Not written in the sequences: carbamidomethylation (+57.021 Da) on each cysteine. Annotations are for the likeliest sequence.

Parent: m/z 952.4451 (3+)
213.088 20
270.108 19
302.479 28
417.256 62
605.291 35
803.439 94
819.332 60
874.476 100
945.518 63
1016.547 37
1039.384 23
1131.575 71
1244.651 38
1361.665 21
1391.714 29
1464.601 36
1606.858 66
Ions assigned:
y9	874.476
y8	803.439
y12	1131.575
y10	945.518
y4	417.256
b7	819.332
y13	1244.651
y11	1016.547
b14	1464.601
y14	1391.714
int PD	213.088
int GPD	270.108
Peptide candidates:
- MRDEATDYGPDAAAFLDAAAGTLDGGKR (confidence 0.90)
Monoisotopic mass: 2854.3192 Da
Mass error: -2.0 ppm
Residues whose order the peaks leave open: M1-D7, Y8-A14, G21-D24, G25-R28

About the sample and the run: Sample from Microbacterium sp. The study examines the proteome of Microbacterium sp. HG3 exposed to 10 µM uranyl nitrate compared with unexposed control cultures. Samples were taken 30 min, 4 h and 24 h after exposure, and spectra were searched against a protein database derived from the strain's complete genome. Experimental condition: strain: HG3. The digest was prepared with trypsin. Instrument used: Q Exactive HF.